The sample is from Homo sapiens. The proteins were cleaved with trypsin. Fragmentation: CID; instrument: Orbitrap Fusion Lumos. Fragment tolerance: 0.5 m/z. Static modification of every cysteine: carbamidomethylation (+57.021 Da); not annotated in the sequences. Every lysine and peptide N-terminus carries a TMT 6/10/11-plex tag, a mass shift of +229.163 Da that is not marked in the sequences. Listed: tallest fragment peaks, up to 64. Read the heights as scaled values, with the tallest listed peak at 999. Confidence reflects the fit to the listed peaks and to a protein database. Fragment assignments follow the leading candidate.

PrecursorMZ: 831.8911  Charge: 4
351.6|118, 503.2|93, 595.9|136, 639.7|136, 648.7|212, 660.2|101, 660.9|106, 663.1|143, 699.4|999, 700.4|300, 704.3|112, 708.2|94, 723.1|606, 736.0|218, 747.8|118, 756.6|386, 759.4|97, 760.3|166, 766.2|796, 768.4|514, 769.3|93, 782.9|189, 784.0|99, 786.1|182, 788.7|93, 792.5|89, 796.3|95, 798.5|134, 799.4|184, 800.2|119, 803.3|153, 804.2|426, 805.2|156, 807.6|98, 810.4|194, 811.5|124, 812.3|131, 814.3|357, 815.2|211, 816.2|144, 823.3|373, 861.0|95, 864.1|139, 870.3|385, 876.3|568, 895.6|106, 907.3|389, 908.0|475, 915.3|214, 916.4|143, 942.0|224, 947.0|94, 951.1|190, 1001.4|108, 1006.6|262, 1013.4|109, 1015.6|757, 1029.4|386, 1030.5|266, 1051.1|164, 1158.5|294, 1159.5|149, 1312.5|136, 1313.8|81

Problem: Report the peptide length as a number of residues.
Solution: 24 amino acid residues.

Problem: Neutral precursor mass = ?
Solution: 3323.535 Da [(m/z − 1.00728) × 4].

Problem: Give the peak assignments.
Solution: 503.2 -> y4+, 699.4 -> y6+, 915.3 -> y8+, 1029.4 -> y9+, 1158.5 -> y10+, 756.6 -> y13++, 895.6 -> y15++, 1312.5 -> y22++, 351.6 -> b2++, 595.9 -> b6++, 660.2 -> b7++, 768.4 -> b9++, 907.3 -> b11++, 1015.6 -> b13++, 723.1 -> b14+++, 766.2 -> b15+++, 804.2 -> b16+++, 1313.8 -> b18++, 876.3 -> b18+++, 1013.4 -> b22+++, 1051.1 -> b23+++, 810.4 -> y7-H2O+, 1006.6 -> b13-H2O++, 814.3 -> y14++ or b3-NH3+, 951.1 -> b12++ or y16-H2O++, 700.4 -> y6+ iso1, 811.5 -> y7-H2O+ iso1, 916.4 -> y8+ iso1, 1030.5 -> y9+ iso1, 1159.5 -> y10+ iso1

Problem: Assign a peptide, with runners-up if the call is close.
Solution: KDEETEESEYDSEHENSEPVTNIR (near certain)